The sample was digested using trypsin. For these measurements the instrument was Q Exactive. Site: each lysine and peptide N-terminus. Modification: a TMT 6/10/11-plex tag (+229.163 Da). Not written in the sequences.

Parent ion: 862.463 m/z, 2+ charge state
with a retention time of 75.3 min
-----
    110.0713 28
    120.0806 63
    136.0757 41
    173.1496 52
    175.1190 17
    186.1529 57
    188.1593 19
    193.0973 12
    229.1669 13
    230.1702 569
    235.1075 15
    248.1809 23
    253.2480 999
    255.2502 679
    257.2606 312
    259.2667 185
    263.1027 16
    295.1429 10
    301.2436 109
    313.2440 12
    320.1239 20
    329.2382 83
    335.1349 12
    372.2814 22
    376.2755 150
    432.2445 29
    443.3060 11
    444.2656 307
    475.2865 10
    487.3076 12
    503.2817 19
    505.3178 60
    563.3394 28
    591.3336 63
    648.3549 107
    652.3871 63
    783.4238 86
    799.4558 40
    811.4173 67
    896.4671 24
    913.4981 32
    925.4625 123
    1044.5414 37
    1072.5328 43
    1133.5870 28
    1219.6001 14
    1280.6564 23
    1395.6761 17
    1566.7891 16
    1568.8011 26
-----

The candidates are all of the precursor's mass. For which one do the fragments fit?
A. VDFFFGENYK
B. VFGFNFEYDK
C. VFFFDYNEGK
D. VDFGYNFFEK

Option D, VDFGYNFFEK.

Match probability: 99%
Fragment annotation: 120.0806 = immonium F, 136.0757 = immonium Y, 230.1702 = cleaved tag, 301.2436 = a1, 320.1239 = DFG internal, 329.2382 = b1, 335.1349 = GYN internal, 376.2755 = y1, 444.2656 = b2, 487.3076 = y2-18, 505.3178 = y2, 563.3394 = a3, 591.3336 = b3, 648.3549 = b4, 652.3871 = y3, 783.4238 = a5, 799.4558 = y4, 811.4173 = b5, 896.4671 = y5-17, 913.4981 = y5, 925.4625 = b6, 1044.5414 = a7, 1072.5328 = b7, 1133.5870 = y7, 1219.6001 = b8, 1280.6564 = y8, 1395.6761 = y9